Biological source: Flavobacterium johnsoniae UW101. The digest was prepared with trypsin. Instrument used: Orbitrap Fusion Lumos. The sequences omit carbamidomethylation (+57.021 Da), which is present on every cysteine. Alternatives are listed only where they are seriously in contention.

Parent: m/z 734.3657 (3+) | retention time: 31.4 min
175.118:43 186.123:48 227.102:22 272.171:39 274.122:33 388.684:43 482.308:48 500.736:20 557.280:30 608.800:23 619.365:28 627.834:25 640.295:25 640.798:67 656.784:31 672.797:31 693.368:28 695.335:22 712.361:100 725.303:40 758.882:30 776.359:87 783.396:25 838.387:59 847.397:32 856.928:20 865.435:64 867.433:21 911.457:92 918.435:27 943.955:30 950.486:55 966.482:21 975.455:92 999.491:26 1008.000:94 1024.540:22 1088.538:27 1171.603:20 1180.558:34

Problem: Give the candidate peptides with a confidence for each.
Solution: ICQEHGIKFIGAAPEM[+15.9949]IDR (prob. 0.99)

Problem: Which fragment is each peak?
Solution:
ion	m/z
y1	175.118
y6	776.359
y6^2+	388.684
y7	847.397
y8	918.435
y9	975.455
y10	1088.538
b2	274.122
b6	725.303
b7	838.387
b8	966.482
b9^2+	557.280
y6-CH4SO	712.361
y7-CH4SO	783.396
y9-CH4SO	911.457
y10-CH4SO	1024.540
y11-CH4SO	1171.603

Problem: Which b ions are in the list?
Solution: b2, b6, b7, b8 and b9.

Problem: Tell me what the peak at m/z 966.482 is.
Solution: mz=966.482; ion=b8; description=the first 8 residues (ICQEHGIK), charge 1+

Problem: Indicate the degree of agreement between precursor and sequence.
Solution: Error -0.7 ppm vs. calculated m/z 734.3662.

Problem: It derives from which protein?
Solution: Biotin carboxylase (Fjoh_0644, A5FM87), residues 94 to 112.